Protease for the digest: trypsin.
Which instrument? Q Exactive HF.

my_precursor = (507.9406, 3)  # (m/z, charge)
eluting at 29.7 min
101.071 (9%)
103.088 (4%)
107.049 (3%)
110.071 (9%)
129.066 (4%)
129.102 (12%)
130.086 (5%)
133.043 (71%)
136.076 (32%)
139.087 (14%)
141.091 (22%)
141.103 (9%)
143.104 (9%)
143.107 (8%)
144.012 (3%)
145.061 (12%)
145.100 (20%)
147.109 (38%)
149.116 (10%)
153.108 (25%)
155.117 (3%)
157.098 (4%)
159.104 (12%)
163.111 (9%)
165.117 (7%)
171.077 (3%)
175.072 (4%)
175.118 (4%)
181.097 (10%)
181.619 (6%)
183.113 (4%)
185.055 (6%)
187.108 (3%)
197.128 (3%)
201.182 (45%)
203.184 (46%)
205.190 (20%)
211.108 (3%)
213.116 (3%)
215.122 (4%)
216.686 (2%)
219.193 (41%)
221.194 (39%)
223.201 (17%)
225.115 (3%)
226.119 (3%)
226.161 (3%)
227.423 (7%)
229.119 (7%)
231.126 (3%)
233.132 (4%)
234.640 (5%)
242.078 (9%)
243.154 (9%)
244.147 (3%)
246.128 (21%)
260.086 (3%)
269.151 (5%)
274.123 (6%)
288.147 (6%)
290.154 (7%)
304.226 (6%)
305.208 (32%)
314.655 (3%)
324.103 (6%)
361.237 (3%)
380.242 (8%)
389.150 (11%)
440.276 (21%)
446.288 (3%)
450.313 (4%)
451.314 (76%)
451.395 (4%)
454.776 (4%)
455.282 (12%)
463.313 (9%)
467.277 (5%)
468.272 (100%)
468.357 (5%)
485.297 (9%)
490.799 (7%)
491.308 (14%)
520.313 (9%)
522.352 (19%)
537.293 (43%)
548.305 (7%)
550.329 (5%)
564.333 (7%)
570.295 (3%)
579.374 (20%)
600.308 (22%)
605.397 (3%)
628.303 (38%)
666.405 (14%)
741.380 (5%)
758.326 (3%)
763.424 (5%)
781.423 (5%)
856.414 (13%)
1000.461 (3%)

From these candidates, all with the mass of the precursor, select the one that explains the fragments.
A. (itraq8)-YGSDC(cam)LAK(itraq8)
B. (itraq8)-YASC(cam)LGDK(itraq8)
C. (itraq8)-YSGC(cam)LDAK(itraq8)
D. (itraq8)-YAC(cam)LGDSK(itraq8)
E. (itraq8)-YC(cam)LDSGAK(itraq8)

E. b and y ions matched to peaks: 5 for A, 3 for B, 5 for C, 3 for D and 11 for E.

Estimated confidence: 99%
What each peak is: C(cam) immonium = 133.043, Y immonium = 136.076, y1++ = 226.161, internal-DSG = 260.086, cleaved tag = 305.208, a1 = 440.276, y1 = 451.314, b1 = 468.272, y2 = 522.352, y3 = 579.374, a2 = 600.308, b2 = 628.303, y4 = 666.405, b3 = 741.380, y5-H2O = 763.424, y5 = 781.423, b4 = 856.414, b6 = 1000.461